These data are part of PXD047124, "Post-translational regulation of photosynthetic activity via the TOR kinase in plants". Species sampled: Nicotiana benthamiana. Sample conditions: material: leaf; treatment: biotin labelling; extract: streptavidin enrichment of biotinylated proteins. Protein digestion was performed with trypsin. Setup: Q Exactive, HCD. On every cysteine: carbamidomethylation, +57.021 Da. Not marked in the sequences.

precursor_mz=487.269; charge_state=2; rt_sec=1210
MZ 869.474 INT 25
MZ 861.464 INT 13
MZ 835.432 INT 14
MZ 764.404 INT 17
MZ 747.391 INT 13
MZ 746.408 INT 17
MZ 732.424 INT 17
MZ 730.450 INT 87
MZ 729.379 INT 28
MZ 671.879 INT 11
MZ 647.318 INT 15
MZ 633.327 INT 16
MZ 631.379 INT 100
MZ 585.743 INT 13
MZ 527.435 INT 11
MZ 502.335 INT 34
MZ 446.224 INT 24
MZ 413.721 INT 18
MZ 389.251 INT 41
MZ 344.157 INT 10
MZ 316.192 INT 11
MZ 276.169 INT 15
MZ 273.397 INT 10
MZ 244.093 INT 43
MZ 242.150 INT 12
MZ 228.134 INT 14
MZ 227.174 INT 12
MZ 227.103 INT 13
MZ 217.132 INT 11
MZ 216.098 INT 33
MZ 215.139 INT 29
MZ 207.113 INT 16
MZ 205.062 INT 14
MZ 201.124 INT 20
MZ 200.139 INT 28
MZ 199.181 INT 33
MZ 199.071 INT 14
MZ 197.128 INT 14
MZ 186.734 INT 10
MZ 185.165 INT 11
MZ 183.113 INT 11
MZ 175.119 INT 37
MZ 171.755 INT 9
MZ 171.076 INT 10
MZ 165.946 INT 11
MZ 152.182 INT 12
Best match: NEVELLTR
Assignment confidence: 75%
Not ruled out: NEVEILTR [20%]
Leucine and isoleucine cannot be told apart here.
Neutral mass: 972.523 Da
Annotation (top candidate): 175.119 -> y1 +R, 276.169 -> y2 +T, 389.251 -> y3 +L, 502.335 -> y4 +L, 631.379 -> y5 +E, 316.192 -> y5^2+, 730.450 -> y6 +V, 244.093 -> b2 +NE, 216.098 -> a2, 197.128 -> internal LT-H2O, 199.181 -> internal LL-CO, 215.139 -> internal LT, 227.174 -> internal LL